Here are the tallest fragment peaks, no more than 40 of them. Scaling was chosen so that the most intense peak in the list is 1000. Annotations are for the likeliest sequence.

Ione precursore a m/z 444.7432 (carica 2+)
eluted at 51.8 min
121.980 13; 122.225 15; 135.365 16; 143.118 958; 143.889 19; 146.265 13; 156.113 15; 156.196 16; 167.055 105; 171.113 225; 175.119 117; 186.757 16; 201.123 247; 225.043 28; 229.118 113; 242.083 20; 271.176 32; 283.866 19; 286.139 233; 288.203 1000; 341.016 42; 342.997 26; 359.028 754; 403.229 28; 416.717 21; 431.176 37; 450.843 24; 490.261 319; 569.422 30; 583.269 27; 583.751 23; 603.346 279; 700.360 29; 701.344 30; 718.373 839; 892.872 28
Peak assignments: y1 at 175.119; y2 at 288.203; y3 at 403.229; y4 at 490.261; y5 at 603.346; y6 at 718.373; b2 at 171.113; b3 at 286.139; y2-NH3 at 271.176; y6-H2O at 700.360; y6-NH3 at 701.344; b6-H2O at 583.269; a2 at 143.118; int(IS) at 201.123; int(ID) at 229.118; int(DISD) at 431.176
Matches:
* GIDISDLR: 99%
Modified residues: none | Calculated monoisotopic mass: 887.4712 Da | Bond coverage: 6 of 7 | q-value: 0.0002

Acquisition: Organism: Candidatus Thiodictyon syntrophicum str. Cad16. Experimental condition: strain: Cad16T; genome: GCA_002813775.1; material: cells from in situ dialysis bag culture; medium: autotrophic Pfennig's medium II; setting: Lake Cadagno chemocline, in situ. Enzyme: trypsin. Instrument used: Q Exactive. Fragmentation used: HCD.